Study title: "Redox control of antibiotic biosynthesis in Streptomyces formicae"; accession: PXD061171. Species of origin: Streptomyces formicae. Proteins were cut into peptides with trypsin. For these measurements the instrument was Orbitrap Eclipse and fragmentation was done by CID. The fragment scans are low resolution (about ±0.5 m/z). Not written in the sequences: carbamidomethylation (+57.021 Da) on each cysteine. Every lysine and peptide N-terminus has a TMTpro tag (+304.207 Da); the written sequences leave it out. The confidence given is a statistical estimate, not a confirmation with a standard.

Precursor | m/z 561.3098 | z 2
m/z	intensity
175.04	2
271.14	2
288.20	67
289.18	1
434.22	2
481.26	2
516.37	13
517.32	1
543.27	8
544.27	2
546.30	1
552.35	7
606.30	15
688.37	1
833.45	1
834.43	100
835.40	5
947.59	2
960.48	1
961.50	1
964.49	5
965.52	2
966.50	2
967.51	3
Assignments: 271.14 y2-NH3 | 288.20 y2 | 434.22 b1 | 516.37 y4 | 517.32 y4 isotope | 552.35 prec-H2O 2+ | 606.30 b3 | 834.43 b5 | 835.40 b5 isotope | 947.59 b6
Matches: {"EGDIDLR": 0.98}
Chemical formula: C41[13C]7H81N11[15N]2O17 | Monoisotopic mass: 1120.6049 Da | Share of listed intensity explained: 87% | Backbone bonds with an ion: 4 of 6 | Protein's organism: Streptomyces formicae | Observed mass: 1120.605 Da | Order not shown by the fragments: G2-D3, I4-D5